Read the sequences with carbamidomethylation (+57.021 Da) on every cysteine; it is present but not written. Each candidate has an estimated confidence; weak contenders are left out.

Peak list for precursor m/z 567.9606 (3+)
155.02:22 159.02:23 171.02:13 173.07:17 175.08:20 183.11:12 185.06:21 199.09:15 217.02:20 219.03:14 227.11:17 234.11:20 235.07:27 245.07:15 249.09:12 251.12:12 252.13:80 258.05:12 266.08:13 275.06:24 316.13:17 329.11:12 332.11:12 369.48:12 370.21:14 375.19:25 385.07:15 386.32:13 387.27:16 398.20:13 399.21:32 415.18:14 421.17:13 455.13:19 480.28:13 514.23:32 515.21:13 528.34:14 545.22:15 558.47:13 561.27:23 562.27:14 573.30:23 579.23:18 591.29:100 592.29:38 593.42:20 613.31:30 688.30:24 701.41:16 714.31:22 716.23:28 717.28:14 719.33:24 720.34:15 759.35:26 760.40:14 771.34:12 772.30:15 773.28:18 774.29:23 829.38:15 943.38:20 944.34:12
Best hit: K(+8)PIEDPANDTVDFPK(+8), 99%
Molecular formula: C63[13C]12H116N14[15N]4O26
Calculated monoisotopic mass: 1700.8592 Da
Mass error: +0.4 ppm
Protein match: Catenin delta-1 (CTNND1, O60716)
Position in protein: 634-648
Species: Homo sapiens
Observed mass: 1700.860 Da
Residues the ladder does not order: K1-P2, I3-D5
What each peak is:
- y1, 155.02
- y2, 252.13
- y3, 399.21
- y4, 514.23
- y5, 613.31
- y6, 714.31
- y7, 829.38
- y7 2+, 415.18
- y8, 943.38
- b2, 234.11
- b5, 591.29
- b6, 688.30
- b7, 759.35
- b10 2+, 545.22
- y2-NH3, 235.07
- b5-H2O, 573.30
- b14 2+ or y14-H2O 2+, 774.29
- y4 isotope, 515.21
- b5 isotope, 592.29
- b7 isotope, 760.40
- y8 isotope, 944.34

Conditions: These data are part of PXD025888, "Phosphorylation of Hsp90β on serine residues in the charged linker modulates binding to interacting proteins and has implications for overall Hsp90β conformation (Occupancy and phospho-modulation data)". The biological material was derived from Homo sapiens. The measurements were made on Orbitrap Fusion. Fragment tolerance: 0.5 m/z.